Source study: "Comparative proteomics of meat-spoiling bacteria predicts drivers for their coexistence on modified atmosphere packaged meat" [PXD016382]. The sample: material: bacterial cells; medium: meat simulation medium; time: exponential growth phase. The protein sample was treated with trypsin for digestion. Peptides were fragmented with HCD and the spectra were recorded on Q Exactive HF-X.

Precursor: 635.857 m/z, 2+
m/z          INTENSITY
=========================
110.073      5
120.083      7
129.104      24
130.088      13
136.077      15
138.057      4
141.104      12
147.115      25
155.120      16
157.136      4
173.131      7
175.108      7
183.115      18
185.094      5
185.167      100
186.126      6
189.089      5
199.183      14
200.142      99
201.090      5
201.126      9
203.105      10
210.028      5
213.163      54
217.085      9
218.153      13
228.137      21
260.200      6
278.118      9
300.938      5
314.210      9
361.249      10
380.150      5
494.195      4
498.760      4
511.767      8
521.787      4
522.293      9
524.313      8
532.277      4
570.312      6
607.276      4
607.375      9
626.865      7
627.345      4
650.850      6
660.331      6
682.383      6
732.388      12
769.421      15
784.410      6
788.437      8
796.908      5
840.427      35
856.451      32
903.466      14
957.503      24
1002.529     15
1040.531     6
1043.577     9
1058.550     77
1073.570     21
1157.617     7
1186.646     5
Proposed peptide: IVTTSSSAYTLK, secure, 99%
Monoisotopic mass: 1269.6816 Da | Matched intensity: 53% | Cleavages seen: 10 of 11 | From protein: Cytochrome d ubiquinol oxidase subunit II (cydB, A0AB35G054) | Residues: 291-302 | Organism: Leuconostoc gelidum
What each peak is:
- 147.115: y1
- 260.200: y2
- 361.249: y3
- 524.313: y4
- 682.383: y6
- 769.421: y7
- 856.451: y8
- 957.503: y9
- 1058.550: y10
- 1157.617: y11
- 213.163: b2
- 314.210: b3
- 129.104: y1-18
- 130.088: y1-17
- 1040.531: y10-18
- 570.312: y11-18^2
- 185.167: a2
- 627.345: prec-17^2
- 173.131: internal VT-28
- 183.115: internal VT-18
- 185.094: internal TT-18
- 189.089: internal TS
- 201.126: internal VT
- 203.105: internal TT
- 136.077: Imm-Y
Likely co-fragmented peptide: NISEYNLAVDKQNAEAK (3+), giving y2 218.153, b2 228.137, y5 532.277, b5 607.276, y7 788.437, y8 903.466, y9 1002.529, y10 1073.570